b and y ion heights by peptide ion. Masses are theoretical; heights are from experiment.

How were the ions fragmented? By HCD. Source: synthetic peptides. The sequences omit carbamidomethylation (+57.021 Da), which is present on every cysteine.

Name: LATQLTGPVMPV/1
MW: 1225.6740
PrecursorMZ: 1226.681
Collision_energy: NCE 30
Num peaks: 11
215.1390 100 y_2
346.1795 51 y_3
414.2347 46 b_4
527.3188 49 b_5
542.3007 60 y_5
599.3221 50 y_6
628.3665 30 b_6
685.3879 53 b_7
782.4407 14 b_8
881.5091 80 b_9
1012.5496 28 b_10

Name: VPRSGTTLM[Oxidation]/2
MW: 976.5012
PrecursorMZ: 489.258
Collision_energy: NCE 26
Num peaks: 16
166.0532 100 y_1
197.1284 1 b_2
279.1373 21 y_2
350.1928 1 b_7²⁺
353.2296 3 b_3
380.1850 3 y_3
406.7349 5 b_8²⁺
439.7237 19 y_8²⁺
481.2327 1 y_4
497.2831 2 b_5
598.3307 7 b_6
625.2861 1 y_6
699.3784 31 b_7
781.3873 4 y_7
812.4625 98 b_8
878.4400 12 y_8

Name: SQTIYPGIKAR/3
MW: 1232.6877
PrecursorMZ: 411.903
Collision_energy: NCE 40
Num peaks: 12
175.1190 49 y_1
216.0979 23 b_2
244.1712 4 y_4²⁺
246.1561 12 y_2
272.6819 7 y_5²⁺
321.2083 77 y_6²⁺
374.2510 29 y_3
402.7400 8 y_7²⁺
487.3351 12 y_4
544.3566 48 y_5
641.4093 100 y_6
804.4727 26 y_7

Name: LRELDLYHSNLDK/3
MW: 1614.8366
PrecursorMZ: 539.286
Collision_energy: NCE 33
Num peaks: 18
147.1128 100 y_1
262.1397 30 y_2
314.1767 8 b_5²⁺
357.1825 67 y_6²⁺
438.7141 14 y_7²⁺
489.2667 19 y_4
495.2562 33 y_8²⁺
520.7798 29 b_8²⁺
564.2958 29 b_9²⁺
576.2988 61 y_5
621.3173 34 b_10²⁺
627.3461 86 b_5
673.8329 11 y_11²⁺
677.8593 24 b_11²⁺
713.3577 64 y_6
735.3728 56 b_12²⁺
740.4301 57 b_6
903.4935 61 b_7

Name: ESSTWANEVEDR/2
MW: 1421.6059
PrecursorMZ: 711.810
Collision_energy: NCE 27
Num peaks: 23
175.1190 8 y_1
217.0819 7 b_2
290.1459 10 y_2
304.1139 2 b_3
405.1616 4 b_4
419.1885 17 y_3
509.7331 10 y_8²⁺
518.2569 17 y_4
560.2569 4 y_9²⁺
591.2409 3 b_5
603.7729 2 y_10²⁺
647.2889 16 y_11²⁺
647.2995 16 y_5
662.2780 2 b_6
761.3424 57 y_6
776.3210 1 b_7
832.3795 100 y_7
905.3635 1 b_8
1004.4319 1 b_9
1018.4589 46 y_8
1119.5065 13 y_9
1206.5386 9 y_10
1293.5706 1 y_11

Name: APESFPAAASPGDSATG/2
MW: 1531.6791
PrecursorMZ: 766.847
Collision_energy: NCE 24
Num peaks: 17
169.0972 7 b_2
177.0870 49 y_2
298.1397 6 b_3
385.1718 9 b_4
532.2402 36 b_5
604.2573 100 y_7
691.2893 70 y_8
700.3301 27 b_7
762.3264 14 y_9
771.3672 27 b_8
833.3635 9 y_10
842.4043 55 b_9
929.4363 64 b_10
1001.4534 34 y_12
1198.5375 15 b_13
1285.5696 14 b_14
1356.6067 28 b_15

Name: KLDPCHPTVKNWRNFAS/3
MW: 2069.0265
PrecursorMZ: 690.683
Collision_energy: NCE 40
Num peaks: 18
106.0499 16 y_1
177.0870 6 y_2
242.1863 19 b_2
357.2133 48 b_3
376.1814 4 b_6²⁺
594.2994 22 y_5
614.2966 15 b_5
660.3464 25 y_11²⁺
728.8759 7 y_12²⁺
751.3556 29 b_6
780.3787 37 y_6
848.4083 5 b_7
857.4175 13 y_14²⁺
894.4217 64 y_7
1022.5167 55 y_8
1121.5851 30 y_9
1222.6327 19 y_10
1319.6855 100 y_11

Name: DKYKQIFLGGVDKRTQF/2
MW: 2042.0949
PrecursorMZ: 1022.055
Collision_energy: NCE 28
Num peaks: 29
244.1292 15 b_2
407.1925 21 b_3
535.2875 19 b_4
551.2936 12 y_4
663.3461 19 b_5
679.3886 100 y_5
754.9146 4 y_13²⁺
776.4301 37 b_6
794.4155 12 y_6
818.9621 33 y_14²⁺
824.9621 12 b_14²⁺
893.4839 6 y_7
900.4938 44 y_15²⁺
923.4985 21 b_7
939.5153 25 b_16²⁺
950.5054 15 y_8
964.5413 71 y_16²⁺
1007.5269 70 y_9
1036.5826 36 b_8
1093.6040 10 b_9
1120.6110 35 y_10
1150.6255 4 b_10
1249.6940 8 b_11
1267.6793 69 y_11
1364.7208 41 b_12
1380.7634 31 y_12
1492.8158 6 b_13
1508.8220 32 y_13
1636.9170 6 y_14